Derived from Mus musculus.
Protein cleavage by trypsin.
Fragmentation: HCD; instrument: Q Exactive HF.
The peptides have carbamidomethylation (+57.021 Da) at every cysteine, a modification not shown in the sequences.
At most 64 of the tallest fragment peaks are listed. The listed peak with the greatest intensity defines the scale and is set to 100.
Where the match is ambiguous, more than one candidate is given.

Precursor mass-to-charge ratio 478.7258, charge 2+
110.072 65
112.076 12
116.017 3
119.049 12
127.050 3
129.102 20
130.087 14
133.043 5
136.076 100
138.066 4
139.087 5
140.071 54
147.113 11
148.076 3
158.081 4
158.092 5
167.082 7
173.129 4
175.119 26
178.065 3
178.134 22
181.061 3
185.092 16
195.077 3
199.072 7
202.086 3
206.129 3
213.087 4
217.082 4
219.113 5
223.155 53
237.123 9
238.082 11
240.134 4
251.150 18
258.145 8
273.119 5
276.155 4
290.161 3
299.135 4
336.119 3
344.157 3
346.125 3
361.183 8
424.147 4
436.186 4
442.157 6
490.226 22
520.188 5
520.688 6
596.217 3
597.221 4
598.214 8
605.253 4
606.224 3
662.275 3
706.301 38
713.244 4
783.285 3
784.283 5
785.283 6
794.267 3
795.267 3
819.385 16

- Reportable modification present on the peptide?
  No, none.

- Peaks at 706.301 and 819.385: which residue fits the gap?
  Delta = 113.084; match: leucine or isoleucine (L/I) (residue mass 113.084).

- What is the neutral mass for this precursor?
  955.437 Da = 2 × (m/z − 1.00728).

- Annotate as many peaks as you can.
  110.072 [immonium H]; 158.092 [y1-NH3]; 175.119 [y1]; 223.155 [a2]; 251.150 [b2]; 273.119 [y2-NH3]; 344.157 [y3-NH3]; 346.125 [internal TDE]; 361.183 [y3]; 490.226 [y4]; 605.253 [y5]; 706.301 [y6]; 819.385 [y7]

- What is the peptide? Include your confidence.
  HITDEADR
ID confidence: 0.99

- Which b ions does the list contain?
  b2.

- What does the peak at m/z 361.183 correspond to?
  The signal at m/z 361.183 is annotated y3: the last 3 residues (ADR), charge 1+.

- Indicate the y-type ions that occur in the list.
  y1, y3, y4, y5, y6 and y7.